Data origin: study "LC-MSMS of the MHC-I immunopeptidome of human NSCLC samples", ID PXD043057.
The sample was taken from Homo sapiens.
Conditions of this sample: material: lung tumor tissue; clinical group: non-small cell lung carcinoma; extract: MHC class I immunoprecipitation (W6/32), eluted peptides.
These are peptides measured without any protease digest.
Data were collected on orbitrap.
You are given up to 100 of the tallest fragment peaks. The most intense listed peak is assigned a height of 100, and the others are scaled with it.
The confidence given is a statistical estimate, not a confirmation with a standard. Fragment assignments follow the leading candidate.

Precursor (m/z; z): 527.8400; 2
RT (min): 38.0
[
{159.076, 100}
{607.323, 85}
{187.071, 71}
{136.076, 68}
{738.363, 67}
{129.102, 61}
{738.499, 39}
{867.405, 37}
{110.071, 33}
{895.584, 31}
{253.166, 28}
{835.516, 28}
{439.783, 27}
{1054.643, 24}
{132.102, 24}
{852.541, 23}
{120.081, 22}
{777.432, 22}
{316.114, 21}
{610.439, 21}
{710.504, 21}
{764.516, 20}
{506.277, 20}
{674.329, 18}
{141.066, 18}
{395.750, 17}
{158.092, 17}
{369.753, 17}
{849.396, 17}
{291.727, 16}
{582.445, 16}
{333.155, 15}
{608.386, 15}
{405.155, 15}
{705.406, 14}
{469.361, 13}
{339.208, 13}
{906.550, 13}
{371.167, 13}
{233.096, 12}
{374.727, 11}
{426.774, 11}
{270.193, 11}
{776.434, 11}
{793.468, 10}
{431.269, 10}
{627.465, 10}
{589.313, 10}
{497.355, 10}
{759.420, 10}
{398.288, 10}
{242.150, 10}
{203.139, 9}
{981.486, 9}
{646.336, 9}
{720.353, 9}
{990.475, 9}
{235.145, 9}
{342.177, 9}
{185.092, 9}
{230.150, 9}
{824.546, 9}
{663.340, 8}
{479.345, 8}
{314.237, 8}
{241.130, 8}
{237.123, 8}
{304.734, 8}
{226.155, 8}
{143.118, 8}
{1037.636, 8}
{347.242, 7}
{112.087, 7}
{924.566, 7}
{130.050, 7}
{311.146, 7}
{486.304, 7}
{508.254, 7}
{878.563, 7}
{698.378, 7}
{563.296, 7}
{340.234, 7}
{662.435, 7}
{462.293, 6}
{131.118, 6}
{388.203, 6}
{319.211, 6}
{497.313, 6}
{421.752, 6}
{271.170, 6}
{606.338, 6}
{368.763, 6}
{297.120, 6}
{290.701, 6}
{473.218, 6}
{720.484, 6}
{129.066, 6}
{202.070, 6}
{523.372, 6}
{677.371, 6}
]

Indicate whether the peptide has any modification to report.
No modification to report.

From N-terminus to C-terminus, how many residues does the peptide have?
A total of 9 residues.

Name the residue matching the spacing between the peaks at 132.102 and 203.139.
The residue matching the gap of 71.037 is alanine (A), residue mass 71.037.

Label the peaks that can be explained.
y1: 132.102
y2: 203.139
b2: 270.193
b3: 398.288
b4: 497.355
b5: 610.439
b6: 738.499
b6^2: 369.753
b7: 852.541
b7^2: 426.774
b8^2: 462.293
y8-17: 924.566
b2-17: 253.166
b4-18: 479.345
b6-18: 720.484
b7-17: 835.516
b8-17: 906.550
a4: 469.361
a5: 582.445
a6: 710.504
a7: 824.546
immonium R-17: 112.087

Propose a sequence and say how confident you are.
LRKVLQNAL
Confidence: confident
Probable co-eluting peptide: DAEMTTRMV, 2+, precursor 527.24. Ions: b2 187.071, b3 316.114, y4 506.277, y5 607.323, y6 738.363, y7 867.405